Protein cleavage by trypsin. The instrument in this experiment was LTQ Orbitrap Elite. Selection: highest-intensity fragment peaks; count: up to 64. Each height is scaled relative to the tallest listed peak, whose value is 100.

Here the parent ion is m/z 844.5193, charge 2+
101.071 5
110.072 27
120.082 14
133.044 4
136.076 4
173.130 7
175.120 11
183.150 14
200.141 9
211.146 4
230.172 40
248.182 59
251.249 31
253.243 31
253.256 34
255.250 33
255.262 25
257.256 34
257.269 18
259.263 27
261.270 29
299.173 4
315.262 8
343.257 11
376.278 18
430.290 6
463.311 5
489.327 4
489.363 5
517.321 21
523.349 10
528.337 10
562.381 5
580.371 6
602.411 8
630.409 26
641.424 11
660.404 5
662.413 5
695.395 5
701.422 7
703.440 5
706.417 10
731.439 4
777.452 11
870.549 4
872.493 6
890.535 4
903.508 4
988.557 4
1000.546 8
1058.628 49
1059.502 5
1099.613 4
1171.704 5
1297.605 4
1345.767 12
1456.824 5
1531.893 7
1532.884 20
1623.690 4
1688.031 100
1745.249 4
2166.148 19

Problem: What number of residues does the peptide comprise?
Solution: It contains 12 residues.

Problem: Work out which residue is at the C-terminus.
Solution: The residue is lysine (K).

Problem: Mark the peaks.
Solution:
133.044	C(cam) immonium
230.172	cleaved tag
315.262	a1
343.257	b1
376.278	y1
430.290	b2
489.327	a3
489.363	y2
517.321	b3
602.411	a4
630.409	b4
706.417	y4
777.452	y5
890.535	y6
1058.628	y8
1171.704	y9
1345.767	y11
1688.031	parent

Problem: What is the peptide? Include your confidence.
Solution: (+229.16)-ISSIPALAGC(+57.02)IK(+229.16)
Probability correct: 99%

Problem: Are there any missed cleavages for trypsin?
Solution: No missed cleavages.

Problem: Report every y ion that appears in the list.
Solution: y1, y2, y4, y5, y6, y8, y9 and y11.